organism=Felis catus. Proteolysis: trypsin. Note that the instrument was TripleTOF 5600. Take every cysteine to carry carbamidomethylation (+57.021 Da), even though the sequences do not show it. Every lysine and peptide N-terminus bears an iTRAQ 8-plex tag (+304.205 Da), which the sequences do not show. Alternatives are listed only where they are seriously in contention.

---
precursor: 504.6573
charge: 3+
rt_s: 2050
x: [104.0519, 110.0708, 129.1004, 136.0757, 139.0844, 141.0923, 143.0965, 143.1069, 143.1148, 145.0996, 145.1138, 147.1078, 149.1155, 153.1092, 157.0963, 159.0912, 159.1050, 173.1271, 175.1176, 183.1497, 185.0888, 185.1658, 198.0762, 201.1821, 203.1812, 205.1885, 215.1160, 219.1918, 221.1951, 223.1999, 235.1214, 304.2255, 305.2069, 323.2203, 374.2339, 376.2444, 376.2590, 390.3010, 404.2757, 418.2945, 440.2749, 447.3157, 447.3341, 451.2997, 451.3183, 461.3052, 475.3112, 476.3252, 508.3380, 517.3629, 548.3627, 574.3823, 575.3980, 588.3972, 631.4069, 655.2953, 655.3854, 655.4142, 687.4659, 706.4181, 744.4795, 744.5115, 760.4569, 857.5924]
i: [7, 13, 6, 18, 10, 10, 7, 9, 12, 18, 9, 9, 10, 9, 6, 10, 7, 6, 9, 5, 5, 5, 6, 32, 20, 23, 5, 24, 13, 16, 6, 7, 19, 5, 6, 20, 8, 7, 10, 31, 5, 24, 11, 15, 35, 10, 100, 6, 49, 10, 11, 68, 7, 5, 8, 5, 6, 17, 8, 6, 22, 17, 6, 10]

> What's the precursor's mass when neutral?
From (m/z − 1.00728) × 3 we get 1510.950 Da.

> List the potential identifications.
LQVVLFGK
Posterior probability: 0.90

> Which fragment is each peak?
- a1+, 390.30
- b1+, 418.29
- y1+, 451.32
- y6-NH3++, 475.31
- y2+, 508.34
- y3+, 655.41
- b4+, 744.48
- b5+, 857.59

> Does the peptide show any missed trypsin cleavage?
No, none.